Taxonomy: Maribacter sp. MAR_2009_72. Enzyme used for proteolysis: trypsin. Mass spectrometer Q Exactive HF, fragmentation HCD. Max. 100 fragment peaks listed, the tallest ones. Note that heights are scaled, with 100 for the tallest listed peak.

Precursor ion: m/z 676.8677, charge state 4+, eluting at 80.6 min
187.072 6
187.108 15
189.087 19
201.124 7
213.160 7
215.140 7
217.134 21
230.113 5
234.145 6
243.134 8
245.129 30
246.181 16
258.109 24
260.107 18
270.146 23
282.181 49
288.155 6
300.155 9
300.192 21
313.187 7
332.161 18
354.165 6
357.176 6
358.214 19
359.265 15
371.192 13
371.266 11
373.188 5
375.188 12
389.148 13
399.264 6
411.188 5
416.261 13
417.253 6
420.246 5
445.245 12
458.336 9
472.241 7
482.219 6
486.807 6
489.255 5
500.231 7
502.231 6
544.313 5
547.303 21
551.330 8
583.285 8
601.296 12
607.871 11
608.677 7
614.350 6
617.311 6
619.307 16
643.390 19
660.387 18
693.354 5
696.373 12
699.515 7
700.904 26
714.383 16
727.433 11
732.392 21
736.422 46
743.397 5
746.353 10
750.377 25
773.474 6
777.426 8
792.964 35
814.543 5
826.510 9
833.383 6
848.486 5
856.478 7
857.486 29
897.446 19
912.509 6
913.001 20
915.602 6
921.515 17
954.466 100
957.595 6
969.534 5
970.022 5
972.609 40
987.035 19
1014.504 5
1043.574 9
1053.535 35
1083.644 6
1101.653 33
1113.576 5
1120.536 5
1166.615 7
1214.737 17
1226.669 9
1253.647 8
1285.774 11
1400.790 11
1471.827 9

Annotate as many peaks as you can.
736.422 -> y14++; 972.609 -> y9; 792.964 -> y15++; 1101.653 -> y10; 245.129 -> int(PF); 857.486 -> y16++; 700.904 -> y13++; 258.109 -> int(QE); 270.146 -> b3-H2O; 732.392 -> b7; 217.134 -> int(PF-CO); 913.001 -> y17-NH3++; 987.035 -> y18++; 643.390 -> y12++; 358.214 -> int(PFI); 189.087 -> b2; 332.161 -> int(SPF); 260.107 -> int(MQ); 921.515 -> y17++; 1214.737 -> y11; 714.383 -> b7-H2O; 619.307 -> b6; 246.181 -> y2; 187.108 -> int(VS); 359.265 -> y3; 371.192 -> int(QEL); 389.148 -> int(MQE); 375.188 -> b4; 445.245 -> int(SPFI); 601.296 -> b6-H2O; 607.871 -> y11++; 1285.774 -> y12; 1400.790 -> y13; 746.353 -> int(PFIMQE); 300.155 -> int(LAD); 458.336 -> y4; 1471.827 -> y14; 1043.574 -> y19++; 243.134 -> int(EL); 551.330 -> y10++; 777.426 -> y21+++; 699.515 -> y6; 215.140 -> int(EL-CO); 213.160 -> int(IV); 201.124 -> int(TV); 472.241 -> b5; 357.176 -> b4-H2O; 1083.644 -> y10-H2O; 288.155 -> b3; 502.231 -> int(IMQE); 912.509 -> y17-H2O++; 399.264 -> y7-NH3++; 486.807 -> y9++; 187.072 -> int(AD); 617.311 -> int(PFIMQ); 1120.536 -> b10; 230.113 -> int(QE-CO); 848.486 -> y16-H2O++; 489.255 -> int(PFIM); 814.543 -> y7; 373.188 -> int(IMQ)

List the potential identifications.
STVSPFIMQELADALEGTDKIVLVK
Match confidence: very strong

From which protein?
chorismate mutase (SAMN05192540_0382, A0A1H4JHV5, Maribacter dokdonensis), residues 112 to 136 (shared; other genes: 2).